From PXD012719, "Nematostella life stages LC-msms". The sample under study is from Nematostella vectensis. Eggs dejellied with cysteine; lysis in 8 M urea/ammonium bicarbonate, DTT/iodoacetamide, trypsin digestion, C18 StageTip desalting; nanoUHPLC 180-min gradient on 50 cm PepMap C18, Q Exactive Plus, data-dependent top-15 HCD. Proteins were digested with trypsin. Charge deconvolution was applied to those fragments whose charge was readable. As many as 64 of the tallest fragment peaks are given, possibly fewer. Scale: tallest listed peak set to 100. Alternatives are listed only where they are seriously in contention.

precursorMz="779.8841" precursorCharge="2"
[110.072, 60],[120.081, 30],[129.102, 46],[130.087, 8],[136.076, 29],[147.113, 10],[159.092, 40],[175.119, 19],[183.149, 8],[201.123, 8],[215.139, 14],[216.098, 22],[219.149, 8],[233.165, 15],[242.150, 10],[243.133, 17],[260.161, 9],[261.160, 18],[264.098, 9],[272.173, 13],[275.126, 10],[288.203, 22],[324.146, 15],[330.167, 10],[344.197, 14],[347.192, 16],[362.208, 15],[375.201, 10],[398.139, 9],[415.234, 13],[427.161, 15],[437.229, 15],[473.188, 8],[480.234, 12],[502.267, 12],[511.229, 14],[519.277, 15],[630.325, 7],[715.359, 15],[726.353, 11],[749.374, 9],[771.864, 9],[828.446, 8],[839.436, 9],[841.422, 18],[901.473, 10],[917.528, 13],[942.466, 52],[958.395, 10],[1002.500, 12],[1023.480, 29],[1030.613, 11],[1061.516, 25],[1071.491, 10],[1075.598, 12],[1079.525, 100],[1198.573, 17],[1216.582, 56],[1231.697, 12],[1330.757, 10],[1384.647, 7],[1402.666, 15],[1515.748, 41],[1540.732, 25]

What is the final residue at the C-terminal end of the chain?
Arginine (R).

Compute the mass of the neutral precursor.
Neutral mass = 2 × (m/z − 1.00728) = 1557.754 Da.

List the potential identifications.
FLNLLEDEHC[Carbamidomethyl]LR - high, 98%

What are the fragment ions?
110.072 [imm(H)] | 120.081 [imm(F)] | 288.203 [y2] | 175.119 [y1] | 261.160 [b2] | 233.165 [a2] | 375.201 [b3] | 1071.491 [y8] | 958.395 [y7] | 1384.647 [b11]

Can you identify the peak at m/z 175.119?
The ion observed at m/z 175.119 is y1. It represents the last residue (R), charge 1+.